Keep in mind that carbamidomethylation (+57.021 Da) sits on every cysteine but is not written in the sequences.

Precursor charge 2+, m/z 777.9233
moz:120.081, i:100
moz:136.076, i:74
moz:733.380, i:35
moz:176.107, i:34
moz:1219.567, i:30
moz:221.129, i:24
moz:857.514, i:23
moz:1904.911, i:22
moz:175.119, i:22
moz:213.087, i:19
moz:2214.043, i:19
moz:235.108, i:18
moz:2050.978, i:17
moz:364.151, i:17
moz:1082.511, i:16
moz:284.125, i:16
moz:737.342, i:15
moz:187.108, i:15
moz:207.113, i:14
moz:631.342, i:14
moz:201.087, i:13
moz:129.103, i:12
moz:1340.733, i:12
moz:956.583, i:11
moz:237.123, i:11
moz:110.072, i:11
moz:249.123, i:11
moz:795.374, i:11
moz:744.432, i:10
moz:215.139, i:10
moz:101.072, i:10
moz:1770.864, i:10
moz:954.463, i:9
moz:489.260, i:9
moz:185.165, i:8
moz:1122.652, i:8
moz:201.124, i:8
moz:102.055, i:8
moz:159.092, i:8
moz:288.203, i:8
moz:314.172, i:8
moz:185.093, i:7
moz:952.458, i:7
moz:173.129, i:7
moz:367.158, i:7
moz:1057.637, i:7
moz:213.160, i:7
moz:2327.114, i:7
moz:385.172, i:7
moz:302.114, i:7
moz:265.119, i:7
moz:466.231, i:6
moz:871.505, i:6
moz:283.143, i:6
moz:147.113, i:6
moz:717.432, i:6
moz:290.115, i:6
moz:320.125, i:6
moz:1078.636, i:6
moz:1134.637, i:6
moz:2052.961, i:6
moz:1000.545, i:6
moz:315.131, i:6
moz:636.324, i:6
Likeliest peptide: DVPDATVLLNQLEK (0.90)
PTMs: none
Elemental formula: C68H115N17O24
Calculated mass: 1553.8301 Da
Share of listed intensity explained: 14%
Bonds covered: 7 of 13
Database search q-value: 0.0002
Protein's organism: Trypanosoma brucei
Measured neutral mass: 1553.832 Da
Order not fixed by the main ion series: D1-V2, P3-A5, N10-E13
Ions assigned:
mz,ion
101.07,imm Q
102.06,imm E
129.10,y1-H2O
147.11,y1
187.11,a2
631.34,y5
744.43,y6
857.51,y7
956.58,y8
1057.64,y9
1340.73,y12

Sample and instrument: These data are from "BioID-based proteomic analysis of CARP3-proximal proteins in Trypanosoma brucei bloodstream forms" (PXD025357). The sample comes from Trypanosoma brucei. The sample: material: cells; time: bloodstream form. The proteins had been digested by trypsin. The mass spectrometer used for acquisition was Q Exactive. Processing: isotope clusters collapsed and converted to charge 1; other peaks left as measured.